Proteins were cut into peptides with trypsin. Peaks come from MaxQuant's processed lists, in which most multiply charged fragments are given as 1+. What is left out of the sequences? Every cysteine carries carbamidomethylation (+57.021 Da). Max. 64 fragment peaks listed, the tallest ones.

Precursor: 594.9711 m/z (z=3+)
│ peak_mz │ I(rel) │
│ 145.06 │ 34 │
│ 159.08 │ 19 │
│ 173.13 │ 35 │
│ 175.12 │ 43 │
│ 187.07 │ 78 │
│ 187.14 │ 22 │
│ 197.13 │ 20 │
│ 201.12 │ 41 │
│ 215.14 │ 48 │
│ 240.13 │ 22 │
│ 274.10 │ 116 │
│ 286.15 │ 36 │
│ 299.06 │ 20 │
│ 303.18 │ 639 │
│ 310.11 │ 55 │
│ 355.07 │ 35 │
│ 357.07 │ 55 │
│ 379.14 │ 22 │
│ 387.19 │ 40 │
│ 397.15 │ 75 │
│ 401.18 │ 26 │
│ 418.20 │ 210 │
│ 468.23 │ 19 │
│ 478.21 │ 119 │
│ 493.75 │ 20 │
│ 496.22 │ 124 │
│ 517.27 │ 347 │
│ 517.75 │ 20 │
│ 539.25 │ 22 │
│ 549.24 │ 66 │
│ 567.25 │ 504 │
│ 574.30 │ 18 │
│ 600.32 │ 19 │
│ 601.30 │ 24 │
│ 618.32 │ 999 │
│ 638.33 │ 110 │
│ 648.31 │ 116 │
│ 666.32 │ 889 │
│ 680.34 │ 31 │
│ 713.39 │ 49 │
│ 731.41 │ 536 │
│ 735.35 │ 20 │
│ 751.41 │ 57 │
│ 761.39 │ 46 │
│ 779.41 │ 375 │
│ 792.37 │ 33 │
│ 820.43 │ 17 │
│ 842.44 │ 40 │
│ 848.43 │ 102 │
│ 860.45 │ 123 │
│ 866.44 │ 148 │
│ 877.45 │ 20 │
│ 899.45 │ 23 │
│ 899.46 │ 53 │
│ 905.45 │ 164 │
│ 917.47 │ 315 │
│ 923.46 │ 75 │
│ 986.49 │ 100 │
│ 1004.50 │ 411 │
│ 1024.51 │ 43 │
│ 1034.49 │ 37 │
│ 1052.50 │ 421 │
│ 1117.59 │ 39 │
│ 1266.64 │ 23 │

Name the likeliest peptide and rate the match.
  DGHSVAVLSGELTVDQR	99%

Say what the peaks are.
145.06 [a2]; 159.08 [int. GE-28]; 173.13 [int. LS-28]; 175.12 [y1]; 187.07 [int. GE]; 187.14 [int. LT-28]; 197.13 [int. LT-18]; 201.12 [int. LS]; 215.14 [int. LT]; 274.10 [int. SGE]; 286.15 [y2-17]; 303.18 [y2]; 310.11 [b3]; 379.14 [b4-18]; 387.19 [int. LSGE]; 397.15 [b4]; 401.18 [y3-17]; 418.20 [y3]; 478.21 [b5-18]; 493.75 [y9-18(2+)]; 496.22 [b5]; 517.27 [y4]; 517.75 [b11-18(2+)]; 539.25 [a6]; 549.24 [b6-18]; 567.25 [b6]; 574.30 [b12-18(2+)]; 618.32 [y5]; 638.33 [a7]; 648.31 [b7-18]; 666.32 [b7]; 713.39 [y6-18]; 731.41 [y6]; 751.41 [a8]; 761.39 [b8-18]; 779.41 [b8]; 842.44 [y7-18]; 848.43 [b9-18]; 860.45 [y7]; 866.44 [b9]; 899.46 [y8-18]; 905.45 [b10-18]; 917.47 [y8]; 923.46 [b10]; 986.49 [y9-18]; 1004.50 [y9]; 1024.51 [a11]; 1034.49 [b11-18]; 1052.50 [b11]; 1117.59 [y10]; 1266.64 [b13]

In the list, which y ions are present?
y1, y2, y3, y4, y5, y6, y7, y8, y9 and y10.

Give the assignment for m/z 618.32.
m/z 618.32 is labelled y5, which refers to the last 5 residues (TVDQR), charge 1+.